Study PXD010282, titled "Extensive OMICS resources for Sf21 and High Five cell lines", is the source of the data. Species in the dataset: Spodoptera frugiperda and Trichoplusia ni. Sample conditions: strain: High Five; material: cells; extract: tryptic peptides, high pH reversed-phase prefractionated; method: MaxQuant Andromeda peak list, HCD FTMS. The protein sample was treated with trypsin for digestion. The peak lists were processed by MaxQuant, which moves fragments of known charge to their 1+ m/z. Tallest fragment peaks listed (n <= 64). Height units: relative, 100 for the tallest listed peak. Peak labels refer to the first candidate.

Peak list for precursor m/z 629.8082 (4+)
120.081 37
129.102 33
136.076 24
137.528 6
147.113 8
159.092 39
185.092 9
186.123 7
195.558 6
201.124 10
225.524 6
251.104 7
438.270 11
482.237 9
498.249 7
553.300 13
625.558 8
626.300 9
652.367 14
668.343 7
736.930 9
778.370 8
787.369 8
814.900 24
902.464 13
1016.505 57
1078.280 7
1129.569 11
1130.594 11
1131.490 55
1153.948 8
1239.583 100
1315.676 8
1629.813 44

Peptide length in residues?
Peptide length = 21 residues.

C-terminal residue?
Lysine, i.e. K.

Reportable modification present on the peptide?
No reportable modification.

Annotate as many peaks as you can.
147.113	y1 +K
438.270	y3 +YK
553.300	y4 +D
652.367	y5 +V
902.464	y7 +SY
1016.505	y8 +N
1129.569	y9 +L
1315.676	y10 +W
482.237	y11^3+ +E
814.900	y13^2+ +PS
787.369	b7
129.102	y1-H2O
625.558	precursor-NH3^4+
185.092	internal-PS
186.123	internal-GK
251.104	internal-SY
120.081	immonium F
136.076	immonium Y
159.092	immonium W

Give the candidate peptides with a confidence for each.
FGKPNENTPSEWLNSYVDYKK
Probability correct: 0.99